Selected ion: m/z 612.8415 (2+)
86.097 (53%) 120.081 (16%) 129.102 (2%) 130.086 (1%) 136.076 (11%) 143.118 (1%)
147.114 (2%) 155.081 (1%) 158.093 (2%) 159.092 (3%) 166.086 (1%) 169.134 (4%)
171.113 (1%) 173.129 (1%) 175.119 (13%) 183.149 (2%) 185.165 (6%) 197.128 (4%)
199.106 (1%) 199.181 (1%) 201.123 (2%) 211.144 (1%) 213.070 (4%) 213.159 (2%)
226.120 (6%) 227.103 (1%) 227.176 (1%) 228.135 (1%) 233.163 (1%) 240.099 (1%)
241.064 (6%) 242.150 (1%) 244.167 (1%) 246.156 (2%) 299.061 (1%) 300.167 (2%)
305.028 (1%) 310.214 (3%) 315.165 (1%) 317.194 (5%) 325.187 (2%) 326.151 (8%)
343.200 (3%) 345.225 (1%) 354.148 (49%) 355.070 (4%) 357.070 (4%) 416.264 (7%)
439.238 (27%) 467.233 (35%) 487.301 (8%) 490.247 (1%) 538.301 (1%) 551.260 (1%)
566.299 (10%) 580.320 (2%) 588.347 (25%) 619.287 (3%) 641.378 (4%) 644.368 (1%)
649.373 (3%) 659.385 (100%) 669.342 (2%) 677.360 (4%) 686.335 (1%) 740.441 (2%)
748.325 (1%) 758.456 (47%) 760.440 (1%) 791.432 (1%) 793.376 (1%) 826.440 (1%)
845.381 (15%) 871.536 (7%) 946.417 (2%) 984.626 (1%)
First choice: THDLPIPLYR
Assignment confidence: good
Calculated mass: 1223.6663 Da
Explained intensity: 26%
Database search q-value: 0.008
Protein: tRNA wybutosine-synthesizing protein 4 (SMACR_04141, A0A8S8ZQL8)
Protein positions: 574-583
Measured neutral mass: 1223.668 Da
Labelled peaks: 86.097 [immonium L/I], 136.076 [immonium Y], 158.093 [y1-NH3], 175.119 [y1], 326.151 [a3], 644.368 [y5-NH3], 677.360 [b6], 758.456 [y6], 871.536 [y7]

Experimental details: This one is from Sordaria macrospora. Protein cleavage by trypsin. The spectra were recorded on Q Exactive HF. These are deconvoluted peaks, so an ion of higher charge, the precursor included, can appear at its 1+ m/z.